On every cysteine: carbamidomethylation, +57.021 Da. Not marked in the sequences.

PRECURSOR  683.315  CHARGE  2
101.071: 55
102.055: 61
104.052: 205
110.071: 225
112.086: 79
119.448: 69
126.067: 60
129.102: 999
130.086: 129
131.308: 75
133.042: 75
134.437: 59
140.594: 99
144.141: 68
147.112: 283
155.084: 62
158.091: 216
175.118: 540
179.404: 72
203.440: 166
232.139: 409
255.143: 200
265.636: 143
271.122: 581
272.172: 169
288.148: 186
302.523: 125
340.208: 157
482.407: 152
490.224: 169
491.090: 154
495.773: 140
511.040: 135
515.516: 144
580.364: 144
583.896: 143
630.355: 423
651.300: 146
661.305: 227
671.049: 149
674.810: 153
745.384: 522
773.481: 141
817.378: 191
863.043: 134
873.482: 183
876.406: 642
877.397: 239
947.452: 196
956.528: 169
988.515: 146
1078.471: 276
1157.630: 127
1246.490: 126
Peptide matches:
* MRMAPTESTEGR (prob. 99%)
Formula: C53H92N18O20S2
Theoretical neutral mass: 1364.6177 Da
Observed mass: 1364.615 Da
Peak annotations: 102.055 [imm. E], 104.052 [imm. M], 112.086 [imm. R-NH3], 158.091 [y1-NH3], 175.118 [y1], 232.139 [y2], 271.122 [b2-NH3], 288.148 [b2], 490.224 [b4], 674.810 [precursor-NH3^2], 817.378 [b7], 876.406 [y8], 947.452 [y9], 1078.471 [y10]

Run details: Sample details: run type: standard. Fragment ions were generated by HCD. These are synthetic peptides, not a digest.